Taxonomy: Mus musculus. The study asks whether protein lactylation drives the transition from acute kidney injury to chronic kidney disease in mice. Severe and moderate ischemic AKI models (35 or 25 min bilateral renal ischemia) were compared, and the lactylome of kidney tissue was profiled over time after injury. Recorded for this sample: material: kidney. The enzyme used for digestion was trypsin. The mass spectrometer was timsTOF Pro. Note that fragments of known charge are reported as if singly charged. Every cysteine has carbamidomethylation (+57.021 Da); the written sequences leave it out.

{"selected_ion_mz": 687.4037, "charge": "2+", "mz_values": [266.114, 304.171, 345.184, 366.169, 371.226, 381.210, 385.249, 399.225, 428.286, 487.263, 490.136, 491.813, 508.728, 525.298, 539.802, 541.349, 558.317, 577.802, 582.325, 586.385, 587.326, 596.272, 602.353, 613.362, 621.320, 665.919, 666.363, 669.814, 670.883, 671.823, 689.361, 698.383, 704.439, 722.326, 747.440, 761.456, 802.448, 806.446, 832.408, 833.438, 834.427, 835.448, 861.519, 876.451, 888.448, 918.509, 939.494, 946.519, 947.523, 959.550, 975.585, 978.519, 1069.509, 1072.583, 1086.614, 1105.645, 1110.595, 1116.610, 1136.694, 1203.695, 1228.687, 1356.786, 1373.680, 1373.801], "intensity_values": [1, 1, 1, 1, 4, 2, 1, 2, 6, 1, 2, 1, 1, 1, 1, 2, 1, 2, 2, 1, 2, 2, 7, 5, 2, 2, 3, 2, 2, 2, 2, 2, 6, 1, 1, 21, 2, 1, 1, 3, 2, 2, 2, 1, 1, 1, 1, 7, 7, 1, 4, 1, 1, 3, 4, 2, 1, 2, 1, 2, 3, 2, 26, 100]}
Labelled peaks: 428.286 y4, 704.439 y6 +YI, 761.456 y7 +G, 975.585 y8 +K[hydroxyisobutyryl], 1203.695 y10 +VE, 602.353 y10^2, 399.225 b4, 613.362 b5 +K[hydroxyisobutyryl], 833.438 b7 +GY, 946.519 b8 +I, 1086.614 y9-H2O, 381.210 b4-H2O, 371.226 a4, 1373.801 parent, 947.523 b8 iso1
Sequence: LGVEK[hydroxyisobutyryl]GYIPALK - very likely
PTMs: hydroxyisobutyrylation on K5; Molecular formula: C65H108N14O18; Mass error: -2.7 ppm; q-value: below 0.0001; Source protein: Peroxisomal membrane protein 4 (Pxmp4, Q9JJW0); Taxon: Mus musculus; Observed mass: 1372.793 Da; Order not shown by the fragments: L1-G2, V3-E4, P9-K12